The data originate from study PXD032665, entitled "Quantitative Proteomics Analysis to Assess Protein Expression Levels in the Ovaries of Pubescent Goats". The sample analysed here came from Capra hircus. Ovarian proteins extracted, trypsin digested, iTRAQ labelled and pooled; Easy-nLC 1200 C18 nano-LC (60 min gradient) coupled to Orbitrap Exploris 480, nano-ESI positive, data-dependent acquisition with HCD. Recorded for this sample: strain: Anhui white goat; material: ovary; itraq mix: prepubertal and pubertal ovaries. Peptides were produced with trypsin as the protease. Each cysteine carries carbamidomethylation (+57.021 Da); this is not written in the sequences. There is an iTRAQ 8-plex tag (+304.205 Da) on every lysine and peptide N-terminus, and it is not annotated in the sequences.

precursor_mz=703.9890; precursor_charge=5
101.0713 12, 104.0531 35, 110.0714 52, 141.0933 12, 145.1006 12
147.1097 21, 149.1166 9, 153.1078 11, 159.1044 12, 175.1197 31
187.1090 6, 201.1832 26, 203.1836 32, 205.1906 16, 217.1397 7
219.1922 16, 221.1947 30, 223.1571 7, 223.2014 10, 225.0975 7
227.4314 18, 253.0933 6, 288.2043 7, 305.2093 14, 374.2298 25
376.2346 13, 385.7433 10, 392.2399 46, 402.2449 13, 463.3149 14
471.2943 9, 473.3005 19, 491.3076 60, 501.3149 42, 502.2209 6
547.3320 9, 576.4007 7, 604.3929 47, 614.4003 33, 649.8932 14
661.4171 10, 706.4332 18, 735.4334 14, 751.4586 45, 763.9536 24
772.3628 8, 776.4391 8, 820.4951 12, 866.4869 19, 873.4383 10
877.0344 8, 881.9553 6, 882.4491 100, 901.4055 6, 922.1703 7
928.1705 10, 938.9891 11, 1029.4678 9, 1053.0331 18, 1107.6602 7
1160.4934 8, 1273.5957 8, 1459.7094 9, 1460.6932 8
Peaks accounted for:
882.4491,b13^2
491.3076,b2
110.0714,imm H
604.3929,b3
392.2399,b1
751.4586,y6
501.3149,y4
104.0531,imm M
614.4003,y5
175.1197,y1
763.9536,y10^2
866.4869,y7
473.3005,b2-H2O
706.4332,y9^2
1053.0331,b16^2
463.3149,a2
735.4334,b4
649.8932,y8^2
376.2346,y6^2
402.2449,y3
101.0713,imm Q
820.4951,y11^2
938.9891,b14^2
873.4383,b13-H2O^2
661.4171,internal DLK
547.3320,y11^3
471.2943,y9^3
877.0344,y12^2
225.0975,internal DH-CO
288.2043,y2
576.4007,a3
253.0933,internal DH
Call: SVLMQENRPTSTDILDLKDHIVNIR
P(correct): 0.99
Modified residues: only the fixed ones; Molecular formula: C138[13C]14H259N43[15N]2O47S; Calculated mass: 3514.9391 Da; Precursor mass error: -8.7 ppm; Bond coverage: 16 of 24; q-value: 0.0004; Source protein: Multimerin-1 (MMRN1, A0A452FPQ0); Protein positions: 431-455; Species: Capra hircus